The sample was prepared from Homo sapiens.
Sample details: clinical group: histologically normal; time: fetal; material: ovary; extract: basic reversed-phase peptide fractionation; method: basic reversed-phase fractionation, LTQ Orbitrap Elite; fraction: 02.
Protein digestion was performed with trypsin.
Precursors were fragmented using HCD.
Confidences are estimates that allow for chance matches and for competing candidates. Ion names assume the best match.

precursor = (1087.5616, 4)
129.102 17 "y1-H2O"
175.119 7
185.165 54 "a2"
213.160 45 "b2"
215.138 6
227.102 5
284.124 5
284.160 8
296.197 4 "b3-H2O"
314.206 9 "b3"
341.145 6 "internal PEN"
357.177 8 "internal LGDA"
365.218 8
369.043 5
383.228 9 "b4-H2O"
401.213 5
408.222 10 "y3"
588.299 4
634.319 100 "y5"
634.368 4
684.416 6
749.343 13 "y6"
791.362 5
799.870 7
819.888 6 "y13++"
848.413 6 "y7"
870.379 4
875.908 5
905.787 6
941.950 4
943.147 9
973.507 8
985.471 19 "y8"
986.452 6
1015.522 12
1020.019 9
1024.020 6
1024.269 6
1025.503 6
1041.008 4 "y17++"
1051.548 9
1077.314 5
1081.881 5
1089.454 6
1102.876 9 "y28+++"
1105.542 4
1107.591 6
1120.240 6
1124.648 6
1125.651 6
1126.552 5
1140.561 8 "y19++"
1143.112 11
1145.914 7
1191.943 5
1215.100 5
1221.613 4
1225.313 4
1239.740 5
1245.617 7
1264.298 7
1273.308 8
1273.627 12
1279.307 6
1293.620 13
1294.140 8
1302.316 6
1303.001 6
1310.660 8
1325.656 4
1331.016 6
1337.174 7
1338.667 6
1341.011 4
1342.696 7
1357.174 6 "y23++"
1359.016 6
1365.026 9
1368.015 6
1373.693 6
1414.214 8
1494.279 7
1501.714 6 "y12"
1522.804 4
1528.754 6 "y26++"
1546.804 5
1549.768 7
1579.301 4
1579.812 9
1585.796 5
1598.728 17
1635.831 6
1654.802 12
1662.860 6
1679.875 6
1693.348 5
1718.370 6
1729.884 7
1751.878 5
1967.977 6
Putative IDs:
1) VLTSLGDAIK(carb)HLDDLKGTFAQLSELHC(cam)DKLHVDPENFK - very likely
Modified residues: carbamylation on K10 and carbamidomethylation on C27; Elemental formula: C192H304N52O61S; Backbone bonds with an ion: 14 of 37; From protein: Hemoglobin subunit gamma-2 (HBG2, P69892); Residues: 68-105; Species: Homo sapiens; Measured neutral mass: 4346.217 Da